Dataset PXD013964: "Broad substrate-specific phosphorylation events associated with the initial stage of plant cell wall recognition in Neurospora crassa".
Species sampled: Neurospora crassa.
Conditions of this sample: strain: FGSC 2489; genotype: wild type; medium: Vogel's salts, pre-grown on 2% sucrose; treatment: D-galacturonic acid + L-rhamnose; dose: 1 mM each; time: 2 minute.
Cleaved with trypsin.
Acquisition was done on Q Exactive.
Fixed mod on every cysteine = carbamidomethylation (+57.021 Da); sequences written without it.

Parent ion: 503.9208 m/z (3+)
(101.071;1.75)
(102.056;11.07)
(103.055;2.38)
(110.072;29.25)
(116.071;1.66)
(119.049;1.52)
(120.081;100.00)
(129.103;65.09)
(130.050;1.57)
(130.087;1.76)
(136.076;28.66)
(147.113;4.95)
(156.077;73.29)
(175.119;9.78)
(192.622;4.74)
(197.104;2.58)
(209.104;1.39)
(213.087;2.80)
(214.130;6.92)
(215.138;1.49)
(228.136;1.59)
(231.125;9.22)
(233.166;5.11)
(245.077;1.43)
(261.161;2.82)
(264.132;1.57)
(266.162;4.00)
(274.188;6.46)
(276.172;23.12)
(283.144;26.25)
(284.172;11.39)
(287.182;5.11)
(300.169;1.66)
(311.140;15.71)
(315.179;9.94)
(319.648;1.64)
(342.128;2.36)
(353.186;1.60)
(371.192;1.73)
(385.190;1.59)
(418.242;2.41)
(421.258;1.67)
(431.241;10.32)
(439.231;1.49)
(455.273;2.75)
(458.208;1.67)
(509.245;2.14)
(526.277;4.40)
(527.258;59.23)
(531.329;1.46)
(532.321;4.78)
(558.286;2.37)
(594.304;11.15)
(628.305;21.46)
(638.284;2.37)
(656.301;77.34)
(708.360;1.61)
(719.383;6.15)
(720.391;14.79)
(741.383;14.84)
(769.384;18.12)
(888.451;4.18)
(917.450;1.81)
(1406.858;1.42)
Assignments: 156.08 = y1, 284.17 = y2, 431.24 = y3, 594.30 = y4, 371.19 = y5 2+, 214.13 = b2, 315.18 = b3, 527.26 = b5, 264.13 = b5 2+, 656.30 = b6, 769.38 = b7, 266.16 = y2-H2O, 197.10 = b2-NH3, 509.25 = b5-H2O, 638.28 = b6-H2O, 319.65 = b6-H2O 2+, 287.18 = a3, 628.31 = a6, 213.09 = internal PD, 233.17 = internal LF-CO, 245.08 = internal DE, 261.16 = internal LF, 276.17 = internal FK, 283.14 = internal FY-CO, 311.14 = internal FY, 342.13 = internal PDE, 439.23 = internal YFK, 458.21 = internal FYF, 102.06 = Imm-E, 110.07 = Imm-H, 120.08 = Imm-F, 136.08 = Imm-Y
First choice: GRTPDELFYFKH 0.99
Elemental formula: C71H100N18O19
Calculated monoisotopic mass: 1508.7412 Da
Species: Neurospora crassa
Order not fixed by the main ion series: G1-R2, P4-D5